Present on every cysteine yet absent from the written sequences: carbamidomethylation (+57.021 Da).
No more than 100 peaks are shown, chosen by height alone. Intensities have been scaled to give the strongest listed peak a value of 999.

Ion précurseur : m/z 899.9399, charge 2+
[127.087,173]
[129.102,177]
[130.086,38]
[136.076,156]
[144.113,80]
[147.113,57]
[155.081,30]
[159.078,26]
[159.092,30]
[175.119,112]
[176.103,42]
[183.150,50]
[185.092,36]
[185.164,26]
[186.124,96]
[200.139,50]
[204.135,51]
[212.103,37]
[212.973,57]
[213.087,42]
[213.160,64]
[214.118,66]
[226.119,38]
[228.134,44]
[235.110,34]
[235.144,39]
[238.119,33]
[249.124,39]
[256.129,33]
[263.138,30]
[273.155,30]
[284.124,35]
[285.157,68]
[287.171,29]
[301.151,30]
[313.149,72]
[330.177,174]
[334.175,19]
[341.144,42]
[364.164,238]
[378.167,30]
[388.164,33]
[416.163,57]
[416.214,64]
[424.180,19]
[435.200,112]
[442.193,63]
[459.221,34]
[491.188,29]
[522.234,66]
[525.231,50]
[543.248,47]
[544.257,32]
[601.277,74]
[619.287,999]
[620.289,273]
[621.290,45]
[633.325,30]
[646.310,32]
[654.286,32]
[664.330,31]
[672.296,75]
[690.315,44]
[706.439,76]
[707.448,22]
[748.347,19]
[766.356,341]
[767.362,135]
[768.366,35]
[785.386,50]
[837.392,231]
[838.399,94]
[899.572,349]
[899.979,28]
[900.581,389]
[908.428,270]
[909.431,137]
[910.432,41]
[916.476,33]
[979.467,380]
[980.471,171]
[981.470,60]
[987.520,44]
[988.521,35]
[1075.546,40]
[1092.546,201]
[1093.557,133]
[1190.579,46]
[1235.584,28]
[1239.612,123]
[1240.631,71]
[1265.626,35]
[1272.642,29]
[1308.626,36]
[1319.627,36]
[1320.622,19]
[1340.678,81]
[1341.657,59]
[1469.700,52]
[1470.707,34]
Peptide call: TGK[Carbamyl]ETFLAAAFPSACGK, 90%
Mods: carbamylation on K3
Formula: C79H123N21O25S
Calculated monoisotopic mass: 1797.8720 Da
Organism: Dreissena polymorpha
Residues whose order the peaks leave open: T1-G2
Identified fragments:
147.113 → y1 +K
204.135 → y2 +G
364.164 → y3 +C
435.200 → y4 +A
522.234 → y5 +S
619.287 → y6 +P
766.356 → y7 +F
837.392 → y8 +A
908.428 → y9 +A
979.467 → y10 +A
1092.546 → y11 +L
1239.612 → y12 +F
1340.678 → y13 +T
1469.700 → y14 +E
159.078 → b2 +TG
330.177 → b3 +K[Carbamyl]
459.221 → b4 +E
129.102 → y1-H2O
130.086 → y1-NH3
186.124 → y2-H2O
601.277 → y6-H2O
748.347 → y7-H2O
313.149 → b3-NH3
442.193 → b4-NH3
543.248 → b5-NH3
690.315 → b6-NH3
185.092 → internal PS
214.118 → internal AAA
238.119 → internal PSA-H2O
249.124 → internal TF
256.129 → internal PSA
273.155 → internal K[Carbamyl]E-CO
301.151 → internal K[Carbamyl]E
378.167 → internal ETF
416.163 → internal PSAC
620.289 → y6 M+1
621.290 → y6 M+2
767.362 → y7 M+1
768.366 → y7 M+2
838.399 → y8 M+1
909.431 → y9 M+1
910.432 → y9 M+2
980.471 → y10 M+1
981.470 → y10 M+2
1093.557 → y11 M+1
1470.707 → y14 M+1

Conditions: This one is from Dreissena polymorpha. The sample was digested using trypsin. Instrument = Q Exactive.